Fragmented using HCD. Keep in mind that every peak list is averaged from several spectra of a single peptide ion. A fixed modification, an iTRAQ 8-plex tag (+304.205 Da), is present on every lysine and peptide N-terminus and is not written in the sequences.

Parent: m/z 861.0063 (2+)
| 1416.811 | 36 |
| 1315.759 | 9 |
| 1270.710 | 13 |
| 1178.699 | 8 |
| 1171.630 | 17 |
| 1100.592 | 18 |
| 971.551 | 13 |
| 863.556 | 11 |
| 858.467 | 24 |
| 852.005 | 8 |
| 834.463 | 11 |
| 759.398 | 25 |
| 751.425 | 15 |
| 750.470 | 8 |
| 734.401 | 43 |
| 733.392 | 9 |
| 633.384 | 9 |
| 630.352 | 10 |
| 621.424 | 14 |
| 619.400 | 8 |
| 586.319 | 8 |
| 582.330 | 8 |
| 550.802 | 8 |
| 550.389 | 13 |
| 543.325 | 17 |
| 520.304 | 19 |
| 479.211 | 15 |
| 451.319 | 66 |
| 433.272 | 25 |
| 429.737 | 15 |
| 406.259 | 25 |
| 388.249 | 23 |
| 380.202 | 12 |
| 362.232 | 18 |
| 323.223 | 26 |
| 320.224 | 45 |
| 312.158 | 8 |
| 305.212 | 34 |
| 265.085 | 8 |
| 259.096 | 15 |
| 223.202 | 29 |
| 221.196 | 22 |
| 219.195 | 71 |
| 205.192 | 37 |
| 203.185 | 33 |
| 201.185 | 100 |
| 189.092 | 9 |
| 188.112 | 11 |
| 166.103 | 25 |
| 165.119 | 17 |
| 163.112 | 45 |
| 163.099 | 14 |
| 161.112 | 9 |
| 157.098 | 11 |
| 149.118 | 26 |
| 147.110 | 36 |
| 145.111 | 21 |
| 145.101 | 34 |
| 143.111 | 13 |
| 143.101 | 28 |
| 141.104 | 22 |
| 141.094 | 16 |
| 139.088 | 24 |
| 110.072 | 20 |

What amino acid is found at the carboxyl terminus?
Lysine (K)

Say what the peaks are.
m/z 451.319: y1 +K
m/z 550.389: y2 +V
m/z 621.424: y3 +A
m/z 750.470: y4 +E
m/z 863.556: y5 +L
m/z 1178.699: y8 +SEV
m/z 1315.759: y9 +H
m/z 406.259: b1 +T
m/z 543.325: b2 +H
m/z 630.352: b3 +S
m/z 759.398: b4 +E
m/z 858.467: b5 +V
m/z 429.737: b5²⁺
m/z 971.551: b6 +L
m/z 1100.592: b7 +E
m/z 550.802: b7²⁺
m/z 1171.630: b8 +A
m/z 586.319: b8²⁺
m/z 1270.710: b9 +V
m/z 852.005: prec-H2O²⁺
m/z 110.072: immonium H
m/z 305.212: whole tag

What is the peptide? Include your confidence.
THSEVLEAVK (secure, 99%)

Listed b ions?
b1, b2, b3, b4, b5, b6, b7, b8 and b9.

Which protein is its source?
Tellurite methyltransferase (tehB, P25397), residues 18 to 27.

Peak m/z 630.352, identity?
m/z: 630.352 | Ion: b3 | Description: the first 3 residues (THS), charge 1+

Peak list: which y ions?
y1, y2, y3, y4, y5, y8 and y9.